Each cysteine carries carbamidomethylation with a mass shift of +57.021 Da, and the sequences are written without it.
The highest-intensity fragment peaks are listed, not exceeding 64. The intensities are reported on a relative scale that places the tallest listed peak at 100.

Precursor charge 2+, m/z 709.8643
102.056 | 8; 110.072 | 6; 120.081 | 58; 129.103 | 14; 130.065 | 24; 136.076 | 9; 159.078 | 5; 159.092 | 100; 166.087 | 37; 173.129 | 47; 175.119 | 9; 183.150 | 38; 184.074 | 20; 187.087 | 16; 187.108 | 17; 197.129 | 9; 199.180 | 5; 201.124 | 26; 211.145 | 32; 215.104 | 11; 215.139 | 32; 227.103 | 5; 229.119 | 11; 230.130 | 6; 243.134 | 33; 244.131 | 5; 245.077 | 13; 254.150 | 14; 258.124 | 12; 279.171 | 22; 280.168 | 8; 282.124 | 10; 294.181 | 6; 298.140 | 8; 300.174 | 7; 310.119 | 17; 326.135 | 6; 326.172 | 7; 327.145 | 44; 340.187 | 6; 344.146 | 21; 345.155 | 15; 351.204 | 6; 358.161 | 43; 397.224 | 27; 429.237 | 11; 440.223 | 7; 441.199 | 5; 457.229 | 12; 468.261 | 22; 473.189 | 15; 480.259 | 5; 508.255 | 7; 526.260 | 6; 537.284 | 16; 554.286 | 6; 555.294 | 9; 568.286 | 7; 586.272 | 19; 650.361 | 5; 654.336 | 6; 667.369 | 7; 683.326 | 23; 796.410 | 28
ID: IEDVEPIWASLF [secure]
Modified residues: none | Calculated monoisotopic mass: 1417.7129 Da | Error: +0.8 ppm | Precursor neutral mass: 1417.714 Da | Peptide ends: one end was not made by the enzyme | Residues the ladder does not order: I1-E2, W8-S10
Fragment assignments: 159.092 = imm. W, 120.081 = imm. F, 327.145 = internal-WAS-H2O, 358.161 = b3, 166.087 = y1, 243.134 = b2, 215.139 = a2, 796.410 = b7, 397.224 = internal-PIW, 683.326 = b6, 468.261 = internal-PIWA, 279.171 = y2, 344.146 = internal-EDV, 586.272 = b5, 345.155 = internal-WAS, 473.189 = internal-EDVE, 457.229 = b4, 429.237 = a4, 555.294 = internal-PIWAS, 102.056 = imm. E, 326.172 = internal-VEP, 326.135 = internal-EDV-H2O, 340.187 = internal-EPI, 441.199 = internal-DVEP

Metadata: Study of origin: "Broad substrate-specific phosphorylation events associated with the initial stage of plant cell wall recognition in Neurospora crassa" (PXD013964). The sample was taken from Neurospora crassa. Sample conditions: strain: FGSC 2489; genotype: wild type; medium: Vogel's salts, pre-grown on 2% sucrose; treatment: D-galacturonic acid + L-rhamnose; dose: 1 mM each; time: 2 minute. Cleavage enzyme: trypsin. Measurements were performed with Q Exactive as the instrument.